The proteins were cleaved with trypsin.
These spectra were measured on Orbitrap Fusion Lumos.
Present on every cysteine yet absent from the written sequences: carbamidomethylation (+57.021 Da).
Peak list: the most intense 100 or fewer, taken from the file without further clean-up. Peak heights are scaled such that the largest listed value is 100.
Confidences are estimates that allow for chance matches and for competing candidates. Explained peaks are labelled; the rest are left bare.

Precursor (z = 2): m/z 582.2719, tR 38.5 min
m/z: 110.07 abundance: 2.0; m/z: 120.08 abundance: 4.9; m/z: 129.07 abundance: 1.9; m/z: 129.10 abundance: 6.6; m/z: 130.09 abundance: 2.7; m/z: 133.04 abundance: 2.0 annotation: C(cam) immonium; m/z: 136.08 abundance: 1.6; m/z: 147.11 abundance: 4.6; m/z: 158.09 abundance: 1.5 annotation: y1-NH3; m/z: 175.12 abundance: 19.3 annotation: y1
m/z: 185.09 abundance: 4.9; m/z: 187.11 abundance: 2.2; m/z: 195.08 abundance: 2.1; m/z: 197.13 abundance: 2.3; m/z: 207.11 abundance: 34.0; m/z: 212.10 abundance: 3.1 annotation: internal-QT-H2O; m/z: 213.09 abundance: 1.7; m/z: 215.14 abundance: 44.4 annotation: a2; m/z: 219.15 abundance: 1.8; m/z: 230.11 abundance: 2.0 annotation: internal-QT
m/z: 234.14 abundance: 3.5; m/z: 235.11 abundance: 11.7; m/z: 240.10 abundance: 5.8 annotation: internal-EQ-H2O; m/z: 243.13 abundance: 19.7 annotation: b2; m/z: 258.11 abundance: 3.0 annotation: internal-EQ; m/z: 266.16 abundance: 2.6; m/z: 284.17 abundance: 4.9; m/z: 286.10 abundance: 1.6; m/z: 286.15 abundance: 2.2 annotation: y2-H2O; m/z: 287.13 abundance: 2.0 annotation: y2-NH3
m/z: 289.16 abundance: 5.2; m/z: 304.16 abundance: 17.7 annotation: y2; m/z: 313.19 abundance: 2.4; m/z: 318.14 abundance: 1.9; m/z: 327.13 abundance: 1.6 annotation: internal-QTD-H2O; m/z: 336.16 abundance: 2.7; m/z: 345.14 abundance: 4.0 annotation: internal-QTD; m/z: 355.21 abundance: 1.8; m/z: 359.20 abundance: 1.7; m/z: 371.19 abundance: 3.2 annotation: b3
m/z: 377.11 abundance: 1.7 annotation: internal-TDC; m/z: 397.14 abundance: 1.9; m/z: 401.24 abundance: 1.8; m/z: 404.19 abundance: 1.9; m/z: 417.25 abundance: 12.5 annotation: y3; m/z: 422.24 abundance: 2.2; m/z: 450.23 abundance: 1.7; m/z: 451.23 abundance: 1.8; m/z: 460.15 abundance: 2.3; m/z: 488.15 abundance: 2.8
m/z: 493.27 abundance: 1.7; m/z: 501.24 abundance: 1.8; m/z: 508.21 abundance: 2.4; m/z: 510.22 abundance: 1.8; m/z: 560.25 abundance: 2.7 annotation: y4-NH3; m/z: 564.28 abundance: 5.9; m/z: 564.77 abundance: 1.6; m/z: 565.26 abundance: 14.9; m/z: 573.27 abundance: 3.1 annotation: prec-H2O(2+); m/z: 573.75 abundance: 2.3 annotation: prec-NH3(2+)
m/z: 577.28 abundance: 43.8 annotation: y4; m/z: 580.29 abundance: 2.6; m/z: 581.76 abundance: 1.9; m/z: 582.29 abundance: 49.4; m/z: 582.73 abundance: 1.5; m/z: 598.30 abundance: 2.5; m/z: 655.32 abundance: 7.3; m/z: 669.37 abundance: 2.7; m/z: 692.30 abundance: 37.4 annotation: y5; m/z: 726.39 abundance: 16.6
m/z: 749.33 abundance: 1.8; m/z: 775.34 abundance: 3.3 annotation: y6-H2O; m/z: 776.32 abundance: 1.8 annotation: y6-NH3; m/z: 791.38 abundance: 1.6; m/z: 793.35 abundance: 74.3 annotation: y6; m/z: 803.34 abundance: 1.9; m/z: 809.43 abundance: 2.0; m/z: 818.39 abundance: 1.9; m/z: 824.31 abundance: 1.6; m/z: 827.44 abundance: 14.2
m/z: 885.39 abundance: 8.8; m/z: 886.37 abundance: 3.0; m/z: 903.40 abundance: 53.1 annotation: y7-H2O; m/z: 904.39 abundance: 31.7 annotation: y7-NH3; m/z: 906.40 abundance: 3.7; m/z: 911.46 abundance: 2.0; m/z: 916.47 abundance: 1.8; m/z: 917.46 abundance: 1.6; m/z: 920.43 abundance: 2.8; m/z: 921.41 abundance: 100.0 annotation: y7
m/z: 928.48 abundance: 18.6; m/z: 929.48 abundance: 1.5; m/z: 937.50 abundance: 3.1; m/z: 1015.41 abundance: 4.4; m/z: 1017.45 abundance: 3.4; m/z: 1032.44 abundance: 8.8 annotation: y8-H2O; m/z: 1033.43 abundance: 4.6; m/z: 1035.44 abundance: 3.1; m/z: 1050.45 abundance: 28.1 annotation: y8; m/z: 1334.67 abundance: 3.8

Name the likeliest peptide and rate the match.
LEQTDCIER
Match confidence: firm
Another precursor seems to contribute: SFTTGSLNAHK, 2+, precursor 581.80. Ions: 147.11 y1, 235.11 b2, 284.17 y2, 336.16 b3, 355.21 y3, 669.37 y6, 726.39 y7, 827.44 y8, 928.48 y9